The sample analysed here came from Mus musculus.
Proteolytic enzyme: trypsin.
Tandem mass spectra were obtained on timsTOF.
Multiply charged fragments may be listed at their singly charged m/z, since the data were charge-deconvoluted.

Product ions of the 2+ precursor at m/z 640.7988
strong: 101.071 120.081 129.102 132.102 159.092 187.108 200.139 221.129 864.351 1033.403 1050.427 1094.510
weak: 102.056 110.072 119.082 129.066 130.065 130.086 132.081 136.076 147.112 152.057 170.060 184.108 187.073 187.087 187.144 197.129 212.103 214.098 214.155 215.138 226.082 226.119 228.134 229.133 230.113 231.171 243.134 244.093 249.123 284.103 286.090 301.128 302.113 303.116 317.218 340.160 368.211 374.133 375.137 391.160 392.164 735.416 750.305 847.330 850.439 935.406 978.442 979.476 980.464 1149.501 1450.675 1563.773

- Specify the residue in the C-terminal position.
  L/I, that is, leucine or isoleucine.

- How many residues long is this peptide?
  Number of residues: 10.

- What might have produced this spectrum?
  WNYRDEADVL
Probability correct: 0.99

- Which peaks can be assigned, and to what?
  132.10 -> y1 +L; 231.17 -> y2 +V; 980.46 -> y8; 1094.51 -> y9 +N; 301.13 -> b2 +WN; 864.35 -> b6; 935.41 -> b7 +A; 1050.43 -> b8 +D; 1149.50 -> b9 +V; 284.10 -> b2-NH3; 847.33 -> b6-NH3; 1033.40 -> b8-NH3; 187.07 -> int(AD); 102.06 -> immonium E; 136.08 -> immonium Y; 159.09 -> immonium W

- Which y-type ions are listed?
  y1, y2, y8 and y9.

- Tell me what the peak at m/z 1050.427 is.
  The ion b8 accounts for m/z 1050.427: the first 8 residues (WNYRDEAD), charge 1+.

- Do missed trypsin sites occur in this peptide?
  1 altogether: after R4.

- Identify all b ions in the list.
  b2, b6, b7, b8 and b9.